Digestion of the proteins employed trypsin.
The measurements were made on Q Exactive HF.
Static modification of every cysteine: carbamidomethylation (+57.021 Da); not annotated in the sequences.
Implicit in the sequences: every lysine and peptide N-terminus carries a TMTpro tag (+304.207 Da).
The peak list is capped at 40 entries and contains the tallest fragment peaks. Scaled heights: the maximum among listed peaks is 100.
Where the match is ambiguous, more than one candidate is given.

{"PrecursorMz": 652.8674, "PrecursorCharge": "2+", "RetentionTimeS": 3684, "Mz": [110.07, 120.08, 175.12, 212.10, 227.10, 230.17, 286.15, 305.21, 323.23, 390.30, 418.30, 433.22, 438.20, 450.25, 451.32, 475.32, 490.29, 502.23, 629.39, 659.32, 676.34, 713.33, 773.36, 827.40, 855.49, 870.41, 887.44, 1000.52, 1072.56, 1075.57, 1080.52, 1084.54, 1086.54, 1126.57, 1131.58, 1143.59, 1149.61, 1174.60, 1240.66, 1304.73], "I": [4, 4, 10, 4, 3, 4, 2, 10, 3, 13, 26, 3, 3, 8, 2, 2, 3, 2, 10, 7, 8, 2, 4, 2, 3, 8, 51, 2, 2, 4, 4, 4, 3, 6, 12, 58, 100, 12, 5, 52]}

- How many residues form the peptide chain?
  The peptide has 8 residues.

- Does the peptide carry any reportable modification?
  No, none.

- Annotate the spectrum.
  {"175.12": "y1+ +R", "450.25": "y3+ +FQ", "676.34": "y5+ +PE", "887.44": "y7+ +PN", "418.30": "b1+ +I", "629.39": "b3+ +PN", "855.49": "b5+ +PE", "286.15": "y2-NH3+", "433.22": "y3-NH3+", "659.32": "y5-NH3+", "773.36": "y6-NH3+", "870.41": "y7-NH3+", "390.30": "a1+", "1304.73": "prec+", "438.20": "internal PNPE", "502.23": "internal PEFQ", "713.33": "internal PNPEFQ", "120.08": "immonium F", "305.21": "intact tag"}

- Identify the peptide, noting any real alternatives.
  #1 IPNPEFQR, 98%